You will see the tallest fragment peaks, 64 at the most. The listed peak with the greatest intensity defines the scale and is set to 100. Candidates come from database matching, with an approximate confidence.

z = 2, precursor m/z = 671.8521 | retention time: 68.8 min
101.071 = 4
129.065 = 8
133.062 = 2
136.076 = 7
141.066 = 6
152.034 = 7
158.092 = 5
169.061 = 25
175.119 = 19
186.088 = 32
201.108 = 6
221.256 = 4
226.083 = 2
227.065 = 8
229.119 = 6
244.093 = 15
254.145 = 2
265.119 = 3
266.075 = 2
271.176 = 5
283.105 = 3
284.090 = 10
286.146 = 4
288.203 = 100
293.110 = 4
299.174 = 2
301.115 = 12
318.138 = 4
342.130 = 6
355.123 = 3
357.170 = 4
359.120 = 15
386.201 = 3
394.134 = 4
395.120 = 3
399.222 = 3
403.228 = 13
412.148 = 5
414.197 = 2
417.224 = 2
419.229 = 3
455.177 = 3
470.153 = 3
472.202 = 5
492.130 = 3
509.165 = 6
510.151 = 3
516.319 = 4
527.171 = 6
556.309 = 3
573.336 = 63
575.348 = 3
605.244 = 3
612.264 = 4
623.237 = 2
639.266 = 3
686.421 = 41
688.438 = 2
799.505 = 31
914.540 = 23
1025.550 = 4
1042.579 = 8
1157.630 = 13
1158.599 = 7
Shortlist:
1) GQDQDLIGLDLR (prob. 0.99)
Formula: C56H95N17O21
Error: +0.6 ppm
Share of listed intensity explained: 78%
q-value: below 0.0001
Species: Streptococcus pneumoniae
Precursor neutral mass: 1341.690 Da
Assignments: 175.119 = y(1), 288.203 = y(2), 403.228 = y(3), 516.319 = y(4), 573.336 = y(5), 686.421 = y(6), 799.505 = y(7), 914.540 = y(8), 1042.579 = y(9), 1157.630 = y(10), 186.088 = b(2), 301.115 = b(3), 271.176 = y(2)-NH3, 386.201 = y(3)-NH3, 556.309 = y(5)-NH3, 1025.550 = y(9)-NH3, 169.061 = b(2)-NH3, 283.105 = b(3)-H2O, 284.090 = b(3)-NH3, 412.148 = b(4)-NH3, 527.171 = b(5)-NH3, 639.266 = b(6)-H2O, 158.092 = a(2), 229.119 = internal DL, 244.093 = internal QD, 359.120 = internal DQD, 399.222 = internal DLIG, 472.202 = internal DQDL, 101.071 = imm(Q)

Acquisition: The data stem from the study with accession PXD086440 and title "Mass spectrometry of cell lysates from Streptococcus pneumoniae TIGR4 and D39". Species listed for the study: Streptococcus pneumoniae TIGR4 and Streptococcus pneumoniae D39. The digesting enzyme was trypsin. Data acquired on Q Exactive HF.